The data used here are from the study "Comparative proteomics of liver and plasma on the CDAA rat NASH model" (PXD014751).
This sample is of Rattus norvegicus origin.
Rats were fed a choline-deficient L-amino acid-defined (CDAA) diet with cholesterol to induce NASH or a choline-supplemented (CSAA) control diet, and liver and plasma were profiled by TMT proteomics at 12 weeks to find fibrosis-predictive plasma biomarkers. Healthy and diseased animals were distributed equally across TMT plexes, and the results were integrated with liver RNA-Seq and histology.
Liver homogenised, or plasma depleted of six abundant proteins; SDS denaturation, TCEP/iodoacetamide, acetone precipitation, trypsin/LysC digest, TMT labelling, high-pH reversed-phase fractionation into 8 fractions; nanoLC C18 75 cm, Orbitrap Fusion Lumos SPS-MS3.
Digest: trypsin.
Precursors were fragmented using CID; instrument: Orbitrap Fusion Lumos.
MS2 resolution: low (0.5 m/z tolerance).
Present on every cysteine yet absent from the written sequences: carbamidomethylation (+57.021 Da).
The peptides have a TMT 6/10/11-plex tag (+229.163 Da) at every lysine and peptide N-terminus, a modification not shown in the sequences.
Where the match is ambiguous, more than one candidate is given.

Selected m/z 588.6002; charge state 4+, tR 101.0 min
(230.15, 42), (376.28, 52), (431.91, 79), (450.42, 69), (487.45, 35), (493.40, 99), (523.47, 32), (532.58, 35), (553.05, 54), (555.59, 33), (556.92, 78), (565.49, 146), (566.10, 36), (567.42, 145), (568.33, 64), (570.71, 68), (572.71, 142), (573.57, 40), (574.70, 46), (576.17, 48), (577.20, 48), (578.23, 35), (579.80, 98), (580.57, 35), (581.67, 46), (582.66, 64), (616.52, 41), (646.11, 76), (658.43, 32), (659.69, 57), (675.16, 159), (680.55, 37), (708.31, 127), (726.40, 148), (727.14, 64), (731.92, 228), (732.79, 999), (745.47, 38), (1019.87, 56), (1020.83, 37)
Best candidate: VSIESEEKEKEK - firm
Monoisotopic mass: 2350.3767 Da
Precursor mass error: -2.1 ppm
Share of listed intensity explained: 15%
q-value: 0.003
Species: Rattus norvegicus
Fragment matches:
(230.15, 42) <?>, (376.28, 52) <y1>, (431.91, 79) <y3++>, (450.42, 69) <?>, (487.45, 35) <?>, (493.40, 99) <b7-H2O++ or y6+++>, (523.47, 32) <?>, (532.58, 35) <?>, (553.05, 54) <?>, (555.59, 33) <?>, (556.92, 78) <?>, (565.49, 146) <y8+++>, (566.10, 36) <?>, (567.42, 145) <?>, (568.33, 64) <?>, (570.71, 68) <?>, (572.71, 142) <?>, (573.57, 40) <?>, (574.70, 46) <?>, (576.17, 48) <?>, (577.20, 48) <?>, (578.23, 35) <?>, (579.80, 98) <?>, (580.57, 35) <?>, (581.67, 46) <?>, (582.66, 64) <?>, (616.52, 41) <?>, (646.11, 76) <?>, (658.43, 32) <b4>, (659.69, 57) <?>, (675.16, 159) <y5++ or y11+++>, (680.55, 37) <?>, (708.31, 127) <?>, (726.40, 148) <?>, (727.14, 64) <?>, (731.92, 228) <?>, (732.79, 999) <?>, (745.47, 38) <?>, (1019.87, 56) <?>, (1020.83, 37) <?>